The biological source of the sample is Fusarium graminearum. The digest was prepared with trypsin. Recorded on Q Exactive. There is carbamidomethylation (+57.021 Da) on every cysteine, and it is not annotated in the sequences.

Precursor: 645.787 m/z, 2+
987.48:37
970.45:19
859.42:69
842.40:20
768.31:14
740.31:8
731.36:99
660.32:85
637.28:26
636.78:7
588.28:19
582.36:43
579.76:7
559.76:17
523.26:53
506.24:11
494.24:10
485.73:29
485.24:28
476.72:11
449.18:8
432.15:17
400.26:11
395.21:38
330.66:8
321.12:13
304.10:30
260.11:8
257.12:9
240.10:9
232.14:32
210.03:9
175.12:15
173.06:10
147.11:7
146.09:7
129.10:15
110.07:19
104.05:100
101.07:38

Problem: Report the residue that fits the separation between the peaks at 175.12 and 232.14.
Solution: With a residue mass of 57.02, glycine (G) matches the gap of 57.02.

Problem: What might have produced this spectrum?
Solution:
- DGMQQAHQYGR, almost certain, 99%

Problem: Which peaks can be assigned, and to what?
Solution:
mz,ion
175.12,y(1)
232.14,y(2)
395.21,y(3)
523.26,y(4)
660.32,y(5)
330.66,y(5)^2
731.36,y(6)
859.42,y(7)
987.48,y(8)
494.24,y(8)^2
559.76,y(9)^2
588.28,y(10)^2
173.06,b(2)
304.10,b(3)
432.15,b(4)
768.31,b(7)
506.24,y(4)-NH3
842.40,y(7)-NH3
970.45,y(8)-NH3
485.73,y(8)-NH3^2
579.76,y(10)-NH3^2
740.31,a(7)
636.78,p-H2O^2
637.28,p-NH3^2
257.12,internal-QQ
260.11,internal-MQ
101.07,imm. Q
104.05,imm. M
110.07,imm. H